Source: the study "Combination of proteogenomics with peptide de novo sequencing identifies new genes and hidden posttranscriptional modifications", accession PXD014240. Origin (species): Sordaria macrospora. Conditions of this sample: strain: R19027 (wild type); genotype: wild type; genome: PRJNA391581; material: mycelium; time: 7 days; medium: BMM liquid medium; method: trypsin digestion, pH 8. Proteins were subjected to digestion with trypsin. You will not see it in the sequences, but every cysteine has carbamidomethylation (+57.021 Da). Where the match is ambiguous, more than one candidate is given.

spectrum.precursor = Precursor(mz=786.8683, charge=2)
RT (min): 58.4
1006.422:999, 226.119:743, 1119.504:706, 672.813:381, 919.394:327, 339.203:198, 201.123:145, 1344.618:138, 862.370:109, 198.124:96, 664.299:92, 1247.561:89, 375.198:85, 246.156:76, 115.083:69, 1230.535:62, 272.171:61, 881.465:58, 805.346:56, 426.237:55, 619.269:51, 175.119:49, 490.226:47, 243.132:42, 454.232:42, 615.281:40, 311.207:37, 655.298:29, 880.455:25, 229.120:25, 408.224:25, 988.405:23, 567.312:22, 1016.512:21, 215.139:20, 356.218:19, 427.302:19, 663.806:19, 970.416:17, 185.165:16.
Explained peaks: y(1) = 175.12; internal PQ-CO = 198.12; a(2) = 201.12; internal PQ = 226.12; b(2) = 229.12; y(2) = 246.16; internal IPQ = 339.20; y(3) = 375.20; a(4) = 426.24; b(4) = 454.23; y(4) = 490.23; b(5) = 567.31; y(11)-H2O++ = 615.28; y(5) = 619.27; y(12)-H2O++ = 663.81; y(12)-NH3++ = 664.30; y(12)++ = 672.81; y(6) = 805.35; y(7) = 862.37; y(8) = 919.39; y(9)-H2O = 988.41; y(9) = 1006.42; y(10) = 1119.50; y(11)-NH3 = 1230.54; y(11) = 1247.56; y(12) = 1344.62
Candidates:
1) DIPQISGGWEDEAR (prob. 99%)
Mods: none; Monoisotopic mass: 1571.7216 Da; Matched intensity: 91%; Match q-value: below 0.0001; Species: Sordaria macrospora; Stretches of unproven order: D1-I2